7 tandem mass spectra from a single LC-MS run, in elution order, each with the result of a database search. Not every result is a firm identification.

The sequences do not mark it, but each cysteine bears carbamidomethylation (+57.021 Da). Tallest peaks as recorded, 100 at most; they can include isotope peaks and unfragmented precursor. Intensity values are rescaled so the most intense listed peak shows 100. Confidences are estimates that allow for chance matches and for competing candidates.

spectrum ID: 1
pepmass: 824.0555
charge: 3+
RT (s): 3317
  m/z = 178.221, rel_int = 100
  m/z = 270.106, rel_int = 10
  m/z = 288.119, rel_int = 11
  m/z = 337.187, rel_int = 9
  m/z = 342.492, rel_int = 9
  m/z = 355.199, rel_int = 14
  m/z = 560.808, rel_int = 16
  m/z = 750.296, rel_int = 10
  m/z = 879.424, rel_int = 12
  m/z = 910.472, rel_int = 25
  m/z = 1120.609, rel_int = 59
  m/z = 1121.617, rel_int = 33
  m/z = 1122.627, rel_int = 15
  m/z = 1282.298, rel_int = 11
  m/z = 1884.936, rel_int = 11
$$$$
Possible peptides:
  EGTICTESSQQEPITK[GG]SGFTR (60%)
  something unlisted (40%)
Interpreted peaks: 1120.609 y9, 1121.617 y9 isotope, 910.472 y7, 560.808 y9 2+, 1122.627 y9 2nd isotope, 288.119 b3, 270.106 b3-H2O

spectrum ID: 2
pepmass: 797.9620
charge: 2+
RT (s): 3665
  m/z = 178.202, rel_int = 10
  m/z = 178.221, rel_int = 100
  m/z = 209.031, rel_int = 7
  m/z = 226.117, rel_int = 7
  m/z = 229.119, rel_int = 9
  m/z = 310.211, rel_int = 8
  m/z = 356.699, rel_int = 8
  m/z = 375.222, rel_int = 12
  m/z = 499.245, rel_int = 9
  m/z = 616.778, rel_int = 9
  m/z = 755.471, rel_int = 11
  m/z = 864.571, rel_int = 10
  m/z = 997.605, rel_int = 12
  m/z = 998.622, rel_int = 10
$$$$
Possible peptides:
  EVAAQVK[GG]APLVLKD (85%)
  EVAAQVKAPLVLK[GG]D (5%)
Error: +0.3 ppm | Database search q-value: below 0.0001 | Protein's organism: Homo sapiens
Interpreted peaks (best match): 997.605 y8, 375.222 y3, 755.471 y7, 499.245 b5, 229.119 b2, 310.211 int. PLV

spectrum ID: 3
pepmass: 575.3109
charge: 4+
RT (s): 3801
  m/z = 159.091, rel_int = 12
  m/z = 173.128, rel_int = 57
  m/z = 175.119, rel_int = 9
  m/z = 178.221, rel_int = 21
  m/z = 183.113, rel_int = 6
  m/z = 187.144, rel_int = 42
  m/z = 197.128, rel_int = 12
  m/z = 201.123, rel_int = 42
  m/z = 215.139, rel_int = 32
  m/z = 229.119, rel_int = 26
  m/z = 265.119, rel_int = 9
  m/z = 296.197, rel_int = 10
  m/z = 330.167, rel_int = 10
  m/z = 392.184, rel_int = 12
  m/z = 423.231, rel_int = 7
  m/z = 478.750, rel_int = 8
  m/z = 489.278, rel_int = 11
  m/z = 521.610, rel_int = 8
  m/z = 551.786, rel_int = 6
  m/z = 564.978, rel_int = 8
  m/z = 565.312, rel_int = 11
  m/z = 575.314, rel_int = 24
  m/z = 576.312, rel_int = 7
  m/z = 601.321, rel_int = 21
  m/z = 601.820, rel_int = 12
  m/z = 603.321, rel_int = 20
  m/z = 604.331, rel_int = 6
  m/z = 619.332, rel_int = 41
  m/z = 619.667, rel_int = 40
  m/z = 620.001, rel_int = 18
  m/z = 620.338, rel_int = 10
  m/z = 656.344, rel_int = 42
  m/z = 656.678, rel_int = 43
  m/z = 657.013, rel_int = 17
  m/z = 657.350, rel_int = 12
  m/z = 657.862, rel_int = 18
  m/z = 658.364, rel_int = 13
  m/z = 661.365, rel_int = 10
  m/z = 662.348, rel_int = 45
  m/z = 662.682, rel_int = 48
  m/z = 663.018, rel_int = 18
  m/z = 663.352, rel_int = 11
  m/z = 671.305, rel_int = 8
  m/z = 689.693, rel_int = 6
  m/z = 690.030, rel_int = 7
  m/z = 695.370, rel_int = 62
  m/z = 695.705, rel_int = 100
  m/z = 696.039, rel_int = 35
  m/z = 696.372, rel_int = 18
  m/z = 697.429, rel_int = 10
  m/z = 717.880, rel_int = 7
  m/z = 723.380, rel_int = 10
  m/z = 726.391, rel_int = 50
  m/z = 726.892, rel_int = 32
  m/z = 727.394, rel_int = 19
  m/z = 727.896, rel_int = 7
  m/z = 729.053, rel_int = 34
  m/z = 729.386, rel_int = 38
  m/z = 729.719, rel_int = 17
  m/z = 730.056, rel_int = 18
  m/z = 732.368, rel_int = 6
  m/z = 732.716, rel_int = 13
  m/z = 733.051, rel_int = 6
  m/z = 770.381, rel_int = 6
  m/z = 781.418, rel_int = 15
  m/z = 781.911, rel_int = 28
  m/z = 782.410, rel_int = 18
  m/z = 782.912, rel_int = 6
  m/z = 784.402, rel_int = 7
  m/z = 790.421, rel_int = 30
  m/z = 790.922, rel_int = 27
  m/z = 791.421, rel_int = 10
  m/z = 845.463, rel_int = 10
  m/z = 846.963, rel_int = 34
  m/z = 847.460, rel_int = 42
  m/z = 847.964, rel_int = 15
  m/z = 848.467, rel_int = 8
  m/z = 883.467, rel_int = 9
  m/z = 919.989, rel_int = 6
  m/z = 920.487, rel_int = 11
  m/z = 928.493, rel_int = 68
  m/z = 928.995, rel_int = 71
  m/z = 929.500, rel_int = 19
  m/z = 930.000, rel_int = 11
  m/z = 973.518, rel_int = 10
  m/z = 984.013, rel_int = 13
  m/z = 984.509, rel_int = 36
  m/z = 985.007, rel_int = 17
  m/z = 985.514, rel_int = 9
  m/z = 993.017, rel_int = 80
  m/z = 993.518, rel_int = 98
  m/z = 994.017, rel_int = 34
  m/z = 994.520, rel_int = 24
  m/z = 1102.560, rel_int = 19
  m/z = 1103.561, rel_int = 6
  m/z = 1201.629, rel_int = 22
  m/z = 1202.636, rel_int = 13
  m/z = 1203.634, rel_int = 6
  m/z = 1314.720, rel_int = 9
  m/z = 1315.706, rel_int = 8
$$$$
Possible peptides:
  ITVEYLQHIVEQK[GG]NGKER (65%)
  ITVEYLQHIVEQKNGK[GG]ER (30%)
Protein's organism: Homo sapiens
Interpreted peaks (best match): 695.705 y16 3+ isotope, 993.518 y15 2+ isotope, 993.017 y15 2+, 928.995 y14 2+ isotope, 928.493 y14 2+, 695.370 y16 3+, 173.128 int. TV-CO, 726.391 y11 2+, 662.682 y15 3+ isotope, 662.348 y15 3+, 201.123 int. TV, 187.144 a2, 847.460 b7, 619.332 y14 3+, 619.667 y14 3+ isotope, 729.386 y17 3+ isotope, 984.509 b8, 696.039 y16 3+ 2nd isotope, 846.963 y13 2+, 729.053 y17 3+, 994.017 y15 2+ 2nd isotope, 726.892 y11 2+ isotope, 215.139 b2, 790.421 y12 2+, 781.911 y12-NH3 2+, 790.922 y12 2+ isotope, 229.119 int. VE, 575.314 prec 4+, 994.520 y15 2+ 3rd isotope, 1201.629 y9, 601.321 y9 2+, 603.321 y5, 1102.560 y8, 929.500 y14 2+ 2nd isotope, 727.394 y11 2+ 2nd isotope, 620.001 y14 3+ 2nd isotope, 663.018 y15 3+ 2nd isotope, 782.410 y12-NH3 2+ isotope, 696.372 y16 3+ 3rd isotope, 657.862 y10 2+, 730.056 y17 3+ 3rd isotope, 729.719 y17 3+ 2nd isotope, 781.418 y12-H2O 2+, 1202.636 y9 isotope, 984.013 y15-H2O 2+, 658.364 y10 2+ isotope, 392.184 int. VEY, 197.128 b2-H2O, 601.820 y9 2+ isotope, 930.000 y14 2+ 3rd isotope, 663.352 y15 3+ 3rd isotope, 565.312 y13 3+ isotope, 920.487 y14-NH3 2+ isotope, 489.278 y4, 330.167 int. TVE, 296.197 b3-H2O, 791.421 y12 2+ 2nd isotope, 973.518 y7, 845.463 y6, 620.338 y14 3+ 3rd isotope, 1314.720 y10, 175.119 y1, 985.514 b8 isotope, 848.467 b7 isotope, 564.978 y13 3+, 478.750 y7-NH3 2+, 423.231 y6 2+, 727.896 y11 2+ 3rd isotope, 717.880 y11-NH3 2+, 919.989 y14-NH3 2+, 1103.561 y8 isotope, 1203.634 y9 2nd isotope, 782.912 y12-NH3 2+ 2nd isotope, 183.113 int. TV-H2O, 551.786 y8 2+

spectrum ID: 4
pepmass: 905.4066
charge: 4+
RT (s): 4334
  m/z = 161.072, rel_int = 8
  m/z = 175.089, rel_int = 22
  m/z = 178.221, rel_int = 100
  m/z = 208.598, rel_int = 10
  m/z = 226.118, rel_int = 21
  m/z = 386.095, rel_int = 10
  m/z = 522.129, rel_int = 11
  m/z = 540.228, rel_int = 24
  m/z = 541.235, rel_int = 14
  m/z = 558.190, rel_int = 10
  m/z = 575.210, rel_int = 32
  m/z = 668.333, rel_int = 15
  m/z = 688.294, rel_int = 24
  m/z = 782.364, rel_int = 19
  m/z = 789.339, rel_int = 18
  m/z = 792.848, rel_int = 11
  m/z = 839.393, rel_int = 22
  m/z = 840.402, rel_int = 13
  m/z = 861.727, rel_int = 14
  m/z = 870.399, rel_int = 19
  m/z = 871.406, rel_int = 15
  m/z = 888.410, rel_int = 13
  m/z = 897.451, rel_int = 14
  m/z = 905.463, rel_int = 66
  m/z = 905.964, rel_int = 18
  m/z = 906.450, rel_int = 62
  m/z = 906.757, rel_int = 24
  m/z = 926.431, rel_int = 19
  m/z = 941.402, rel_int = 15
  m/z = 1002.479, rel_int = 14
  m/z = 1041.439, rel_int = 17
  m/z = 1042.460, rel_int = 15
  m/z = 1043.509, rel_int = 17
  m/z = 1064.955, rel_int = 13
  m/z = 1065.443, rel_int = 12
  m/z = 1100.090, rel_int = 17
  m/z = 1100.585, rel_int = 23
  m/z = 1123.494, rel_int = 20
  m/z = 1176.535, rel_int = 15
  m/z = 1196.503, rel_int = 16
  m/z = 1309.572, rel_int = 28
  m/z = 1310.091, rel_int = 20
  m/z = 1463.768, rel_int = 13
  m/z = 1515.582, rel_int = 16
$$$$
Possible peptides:
  AMDQEITVNPQFVQK[GG]SMGSQEDDSGNKPSSYS (85%)
  something unlisted (15%)
Error: +2.4 ppm | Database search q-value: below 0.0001 | Protein's organism: Homo sapiens
Interpreted peaks: 575.210 b5, 688.294 b6, 540.228 y5, 839.393 y8, 175.089 a2, 226.118 int. PQ, 870.399 b8-H2O, 782.364 y7, 926.431 y9, 789.339 b7, 1041.439 y10, 1196.503 y21 2+, 668.333 y6, 871.406 b8-H2O isotope, 541.235 y5 isotope, 840.402 y8 isotope, 888.410 b8, 1064.955 y19-NH3 2+, 558.190 b5-NH3

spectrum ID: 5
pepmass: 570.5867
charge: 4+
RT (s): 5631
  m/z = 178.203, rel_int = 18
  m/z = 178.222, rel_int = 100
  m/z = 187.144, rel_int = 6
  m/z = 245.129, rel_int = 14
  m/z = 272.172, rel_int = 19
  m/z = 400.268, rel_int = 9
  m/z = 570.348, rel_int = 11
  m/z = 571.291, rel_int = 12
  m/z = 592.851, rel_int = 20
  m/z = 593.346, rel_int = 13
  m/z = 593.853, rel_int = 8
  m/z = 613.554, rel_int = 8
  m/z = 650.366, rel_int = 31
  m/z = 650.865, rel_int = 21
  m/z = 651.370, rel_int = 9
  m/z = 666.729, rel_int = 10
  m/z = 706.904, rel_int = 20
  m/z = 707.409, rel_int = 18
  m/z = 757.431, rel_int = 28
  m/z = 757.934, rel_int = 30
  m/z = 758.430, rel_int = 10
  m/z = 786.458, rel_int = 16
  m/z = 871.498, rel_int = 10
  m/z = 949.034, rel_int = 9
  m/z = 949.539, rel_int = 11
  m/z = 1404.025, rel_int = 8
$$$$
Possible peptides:
  LGLVGVNLTLDGVK[GG]SWLKPR (90%)
Error: +0.7 ppm | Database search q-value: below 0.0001 | Protein's organism: Homo sapiens
Interpreted peaks: 650.366 y10 2+, 757.934 y12 2+ isotope, 757.431 y12 2+, 650.865 y10 2+ isotope, 706.904 y11 2+, 592.851 y9 2+, 272.172 y2, 707.409 y11 2+ isotope, 786.458 y6, 949.539 y16 2+ isotope, 758.430 y12 2+ 2nd isotope, 949.034 y16 2+, 400.268 y3, 651.370 y10 2+ 2nd isotope

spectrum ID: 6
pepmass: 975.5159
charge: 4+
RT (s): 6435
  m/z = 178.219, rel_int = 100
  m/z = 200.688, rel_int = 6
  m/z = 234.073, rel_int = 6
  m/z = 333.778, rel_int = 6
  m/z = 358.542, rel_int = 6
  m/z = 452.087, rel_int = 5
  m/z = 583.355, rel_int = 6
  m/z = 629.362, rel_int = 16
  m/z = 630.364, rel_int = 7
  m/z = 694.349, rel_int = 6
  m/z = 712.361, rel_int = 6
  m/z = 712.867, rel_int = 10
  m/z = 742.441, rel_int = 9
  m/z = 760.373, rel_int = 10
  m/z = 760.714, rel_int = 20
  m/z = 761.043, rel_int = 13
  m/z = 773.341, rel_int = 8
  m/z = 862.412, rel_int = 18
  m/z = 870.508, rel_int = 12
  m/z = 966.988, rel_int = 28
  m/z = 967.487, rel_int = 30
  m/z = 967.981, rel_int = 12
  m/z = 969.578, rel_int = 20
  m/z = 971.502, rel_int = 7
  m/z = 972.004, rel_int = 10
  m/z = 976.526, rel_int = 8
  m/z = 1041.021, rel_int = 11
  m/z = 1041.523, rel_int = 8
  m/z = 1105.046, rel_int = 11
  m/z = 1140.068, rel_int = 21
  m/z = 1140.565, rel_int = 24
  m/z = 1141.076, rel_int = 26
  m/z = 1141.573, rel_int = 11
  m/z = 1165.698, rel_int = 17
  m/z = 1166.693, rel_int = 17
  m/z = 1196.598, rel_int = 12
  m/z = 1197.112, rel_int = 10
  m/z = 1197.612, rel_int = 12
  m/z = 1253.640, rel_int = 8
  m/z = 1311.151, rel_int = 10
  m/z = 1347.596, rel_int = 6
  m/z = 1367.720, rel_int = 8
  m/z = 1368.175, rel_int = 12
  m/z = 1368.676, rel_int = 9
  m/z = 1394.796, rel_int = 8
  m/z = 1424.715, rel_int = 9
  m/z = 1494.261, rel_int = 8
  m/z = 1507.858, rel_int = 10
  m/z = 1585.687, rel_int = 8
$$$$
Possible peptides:
  K[GG]PSPEELDKGIDPDSPLFQAILDNPVVQLGLTNPK (50%)
  KPSPEELDK[GG]GIDPDSPLFQAILDNPVVQLGLTNPK (40%)
Protein's organism: Homo sapiens
Interpreted peaks (best match): 967.487 b17 2+ isotope, 966.988 b17 2+, 1141.076 b20 2+ 2nd isotope, 1140.565 b20 2+ isotope, 1140.068 b20 2+, 969.578 y9, 1166.693 y11 isotope, 1165.698 y11, 629.362 y6, 870.508 y8, 967.981 b17 2+ 2nd isotope, 1196.598 b21 2+, 1141.573 b20 2+ 3rd isotope, 1507.858 y14, 712.867 b12 2+ isotope, 760.373 b20 3+, 742.441 y7, 630.364 y6 isotope, 583.355 y11 2+, 712.361 b12 2+

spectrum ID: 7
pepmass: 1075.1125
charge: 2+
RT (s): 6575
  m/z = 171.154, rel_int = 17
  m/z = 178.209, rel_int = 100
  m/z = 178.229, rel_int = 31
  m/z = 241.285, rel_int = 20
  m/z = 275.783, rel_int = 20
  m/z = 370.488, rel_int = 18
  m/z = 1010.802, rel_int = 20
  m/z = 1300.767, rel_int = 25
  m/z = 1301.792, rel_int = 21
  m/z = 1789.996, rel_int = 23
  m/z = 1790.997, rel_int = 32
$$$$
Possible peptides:
  VLFPATGYLSIVWK[GG]TLAR (60%)
  something unlisted (40%)
Interpreted peaks: 1790.997 b15, 1300.767 y10, 1789.996 y15

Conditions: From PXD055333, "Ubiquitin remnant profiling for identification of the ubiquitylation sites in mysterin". The analysed material came from Homo sapiens. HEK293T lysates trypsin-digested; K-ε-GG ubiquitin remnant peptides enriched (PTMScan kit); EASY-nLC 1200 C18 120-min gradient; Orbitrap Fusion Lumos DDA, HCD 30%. Recorded for this sample: strain: HEK293T; material: cells; genotype: mysterin wild type overexpression; extract: K-ε-GG ubiquitin remnant peptide enrichment. The protein sample was treated with trypsin for digestion. Fragmentation: HCD; instrument: Orbitrap Fusion Lumos.